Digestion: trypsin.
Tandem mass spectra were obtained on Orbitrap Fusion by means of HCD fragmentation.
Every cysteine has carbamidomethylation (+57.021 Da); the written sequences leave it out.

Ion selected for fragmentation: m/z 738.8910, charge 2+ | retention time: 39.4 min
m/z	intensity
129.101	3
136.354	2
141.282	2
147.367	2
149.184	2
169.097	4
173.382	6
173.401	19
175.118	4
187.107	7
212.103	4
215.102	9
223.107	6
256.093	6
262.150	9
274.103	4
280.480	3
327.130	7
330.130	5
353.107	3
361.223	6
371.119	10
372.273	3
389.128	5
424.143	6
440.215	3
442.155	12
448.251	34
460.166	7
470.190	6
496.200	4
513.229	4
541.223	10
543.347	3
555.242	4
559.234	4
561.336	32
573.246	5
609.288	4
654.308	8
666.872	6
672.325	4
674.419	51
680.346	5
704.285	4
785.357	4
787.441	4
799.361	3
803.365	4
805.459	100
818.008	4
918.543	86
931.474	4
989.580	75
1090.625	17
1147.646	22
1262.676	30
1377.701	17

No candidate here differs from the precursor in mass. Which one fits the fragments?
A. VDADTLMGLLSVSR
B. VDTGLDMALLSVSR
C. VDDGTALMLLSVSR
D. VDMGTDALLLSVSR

C, sequence VDDGTALMLLSVSR. The matched b and y ions number 10 for A, 10 for B, 18 for C and 10 for D.

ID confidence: near certain, 99%
Peak identities: 805.46 y(7), 918.54 y(8), 989.58 y(9), 674.42 y(6), 448.25 y(4), 561.34 y(5), 1262.68 y(12), 1147.65 y(11), 1377.70 y(13), 1090.63 y(10), 541.22 b(6)-H2O, 262.15 y(2), 215.10 b(2), 654.31 b(7)-H2O, 187.11 a(2), 470.19 b(5)-H2O, 361.22 y(3), 256.09 int DGT-H2O, 389.13 int DDGT, 680.35 y(13)-H2O(2+), 330.13 b(3), 559.23 b(6), 803.37 b(8), 175.12 y(1), 274.10 int DGT, 787.44 y(7)-H2O, 785.36 b(8)-H2O, 672.33 b(7)